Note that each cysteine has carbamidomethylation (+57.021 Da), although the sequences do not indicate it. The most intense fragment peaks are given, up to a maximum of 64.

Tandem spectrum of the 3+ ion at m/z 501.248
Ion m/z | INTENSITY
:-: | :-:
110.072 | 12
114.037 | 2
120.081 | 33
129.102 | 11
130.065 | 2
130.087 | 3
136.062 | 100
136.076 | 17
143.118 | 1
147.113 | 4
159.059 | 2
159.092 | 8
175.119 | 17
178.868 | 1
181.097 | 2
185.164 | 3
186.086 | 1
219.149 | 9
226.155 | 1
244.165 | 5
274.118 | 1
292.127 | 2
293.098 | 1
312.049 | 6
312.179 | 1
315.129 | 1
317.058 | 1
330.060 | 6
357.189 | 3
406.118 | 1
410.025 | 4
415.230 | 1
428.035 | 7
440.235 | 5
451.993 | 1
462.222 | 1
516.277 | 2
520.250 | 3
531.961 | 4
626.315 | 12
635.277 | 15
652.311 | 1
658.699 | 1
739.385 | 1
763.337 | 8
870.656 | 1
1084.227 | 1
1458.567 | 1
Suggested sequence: RAEYDQLWQHR
Est. probability: 0.99
PTMs: none
Theoretical neutral mass: 1500.7222 Da
Matched intensity: 31%
Backbone bonds with an ion: 8 of 10
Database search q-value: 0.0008
Precursor neutral mass: 1500.722 Da
Residues whose order the peaks leave open: R1-E3
Peak annotations:
175.119,y1
312.179,y2
440.235,y3
626.315,y4
357.189,b3
520.250,b4
635.277,b5
763.337,b6
110.072,immonium H
136.076,immonium Y
159.092,immonium W

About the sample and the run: Peptides were generated by digestion with trypsin.